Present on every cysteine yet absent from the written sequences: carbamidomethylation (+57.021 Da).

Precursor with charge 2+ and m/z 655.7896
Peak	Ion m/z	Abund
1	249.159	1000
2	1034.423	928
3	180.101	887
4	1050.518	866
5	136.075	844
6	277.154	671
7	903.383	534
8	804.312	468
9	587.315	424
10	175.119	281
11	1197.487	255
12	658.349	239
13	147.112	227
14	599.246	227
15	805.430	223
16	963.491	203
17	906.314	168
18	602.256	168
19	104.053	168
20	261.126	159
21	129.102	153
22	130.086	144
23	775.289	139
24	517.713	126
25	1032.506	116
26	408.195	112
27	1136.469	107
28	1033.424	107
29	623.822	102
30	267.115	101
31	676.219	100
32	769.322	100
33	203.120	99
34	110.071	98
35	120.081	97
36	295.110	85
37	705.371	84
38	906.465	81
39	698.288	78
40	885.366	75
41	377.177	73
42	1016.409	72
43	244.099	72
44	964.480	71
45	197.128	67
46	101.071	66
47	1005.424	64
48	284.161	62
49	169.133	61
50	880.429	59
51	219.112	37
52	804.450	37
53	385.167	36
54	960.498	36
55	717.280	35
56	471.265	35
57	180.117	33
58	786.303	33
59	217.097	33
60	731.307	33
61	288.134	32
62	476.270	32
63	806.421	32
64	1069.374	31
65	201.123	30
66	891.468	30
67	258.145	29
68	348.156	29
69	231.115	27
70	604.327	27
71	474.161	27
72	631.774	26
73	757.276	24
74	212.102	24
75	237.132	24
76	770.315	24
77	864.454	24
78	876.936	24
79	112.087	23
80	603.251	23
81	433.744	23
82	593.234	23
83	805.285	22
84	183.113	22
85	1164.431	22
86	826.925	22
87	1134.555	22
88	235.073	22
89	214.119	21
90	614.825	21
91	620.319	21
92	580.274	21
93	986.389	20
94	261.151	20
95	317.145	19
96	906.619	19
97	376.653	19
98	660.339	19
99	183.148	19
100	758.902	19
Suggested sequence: LYMVSDASGSMK and a sodium ion in place of a proton (+21.982 Da), position not fixed by the fragments
Est. probability: 90%
Organism: Mus musculus
Observed mass: 1309.565 Da
What each peak is:
- 147.112: y1+
- 580.274: y6+
- 717.280: y7+
- 804.312: y8+
- 903.383: y9+
- 1034.423: y10+
- 517.713: y10++
- 1197.487: y11+
- 599.246: y11++
- 277.154: b2+
- 408.195: b3+
- 731.307: b6+
- 1033.424: b10+
- 129.102: y1-H2O+
- 130.086: y1-NH3+
- 261.126: y2-NH3+
- 348.156: y3-NH3+
- 786.303: y8-H2O+
- 885.366: y9-H2O+
- 1016.409: y10-H2O+
- 249.159: a2+
- 1005.424: a10+
- 203.120: int. MV-CO
- 231.115: int. MV
- 267.115: int. YM-CO
- 295.110: int. YM
- 104.053: Imm-M
- 136.075: Imm-Y

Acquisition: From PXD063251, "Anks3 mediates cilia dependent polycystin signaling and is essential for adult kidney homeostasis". organism=Mus musculus. Recorded for this sample: strain: Pkd1 flox/flox; Pax8rtTA; TetOCre; material: primary kidney cell culture; extract: anti-Anks3 immunoprecipitate, 75 kDa gel band. Proteolytic enzyme: trypsin. Which instrument? Q Exactive Plus.